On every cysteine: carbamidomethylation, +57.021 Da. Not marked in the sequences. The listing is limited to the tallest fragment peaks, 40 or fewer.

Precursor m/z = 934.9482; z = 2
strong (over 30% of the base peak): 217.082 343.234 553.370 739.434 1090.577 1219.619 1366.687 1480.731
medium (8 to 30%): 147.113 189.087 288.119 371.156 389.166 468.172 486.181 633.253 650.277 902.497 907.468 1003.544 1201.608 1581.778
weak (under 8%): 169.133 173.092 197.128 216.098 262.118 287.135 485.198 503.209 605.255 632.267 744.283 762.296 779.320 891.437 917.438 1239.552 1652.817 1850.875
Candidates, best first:
1. SEATNFESTYGEPIPVK 99%
Modified residues: none | Calculated monoisotopic mass: 1867.8840 Da | Precursor mass error: -1.1 ppm | Bonds covered: 13 of 16 | Protein: Proteasome subunit alpha type (LOC104222985, A0A1U7WEH6)
Peak assignments: 147.113: y_1, 343.234: y_3, 553.370: y_5, 739.434: y_7, 902.497: y_8, 1003.544: y_9, 1090.577: y_10, 1219.619: y_11, 1366.687: y_12, 1480.731: y_13, 1581.778: y_14, 1652.817: y_15, 891.437: y_16^2, 217.082: b_2, 288.119: b_3, 389.166: b_4, 503.209: b_5, 650.277: b_6, 779.320: b_7, 1201.608: y_11-18, 371.156: b_4-18, 485.198: b_5-18, 486.181: b_5-17, 632.267: b_6-18, 633.253: b_6-17, 762.296: b_7-17, 189.087: a_2, 169.133: int PV-28, 173.092: int AT, 197.128: int PV, 216.098: int TN, 262.118: int NF, 287.135: int ATN

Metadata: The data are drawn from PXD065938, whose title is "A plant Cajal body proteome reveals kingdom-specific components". Organism(s): Nicotiana benthamiana. Sample details: material: leaf nuclear fractions and isolated Cajal bodies; extract: fluorescence-activated sorted nuclei and particles, crosslink reversed; method: label-free, Orbitrap Exploris 480, top20 HCD; pooled peak list. Peptides were generated by digestion with trypsin. Where isotope peaks gave a fragment's charge, it was converted to its singly charged m/z.